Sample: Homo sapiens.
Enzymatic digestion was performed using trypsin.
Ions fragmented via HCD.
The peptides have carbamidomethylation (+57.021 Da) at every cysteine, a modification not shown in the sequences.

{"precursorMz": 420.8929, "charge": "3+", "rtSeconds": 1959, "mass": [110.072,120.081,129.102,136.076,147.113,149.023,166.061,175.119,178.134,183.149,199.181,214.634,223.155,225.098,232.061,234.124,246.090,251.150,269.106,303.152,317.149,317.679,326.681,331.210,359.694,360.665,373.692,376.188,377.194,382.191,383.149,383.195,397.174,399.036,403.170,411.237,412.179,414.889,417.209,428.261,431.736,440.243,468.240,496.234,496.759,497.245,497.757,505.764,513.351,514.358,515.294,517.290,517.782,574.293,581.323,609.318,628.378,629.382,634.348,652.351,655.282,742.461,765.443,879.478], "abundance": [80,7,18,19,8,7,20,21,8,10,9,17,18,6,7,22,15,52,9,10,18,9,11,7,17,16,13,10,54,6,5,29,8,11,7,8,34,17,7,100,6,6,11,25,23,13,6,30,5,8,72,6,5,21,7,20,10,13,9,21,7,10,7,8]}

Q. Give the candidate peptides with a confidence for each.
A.
* LHMNLHSPGVR [0.99]

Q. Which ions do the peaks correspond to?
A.
- H immonium, 110.072
- y(1)+, 175.119
- y(4)++, 214.634
- a(2)+, 223.155
- internal HS, 225.098
- internal MN, 246.090
- b(2)+, 251.150
- internal HM, 269.106
- y(6)++, 326.681
- y(3)+, 331.210
- b(6)++, 373.692
- b(3)+, 382.191
- internal HMN, 383.149
- y(4)-NH3+, 411.237
- prec-H2O+++, 414.889
- b(7)++, 417.209
- y(4)+, 428.261
- y(8)++, 440.243
- a(4)+, 468.240
- b(4)+, 496.234
- y(9)-H2O++, 496.759
- y(9)-NH3++, 497.245
- y(9)++, 505.764
- y(5)+, 515.294
- y(10)++, 574.293
- a(5)+, 581.323
- b(5)+, 609.318
- y(6)-H2O+, 634.348
- y(6)+, 652.351
- y(7)+, 765.443
- y(8)+, 879.478

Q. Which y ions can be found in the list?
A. y1, y3, y4, y5, y6, y7, y8, y9 and y10.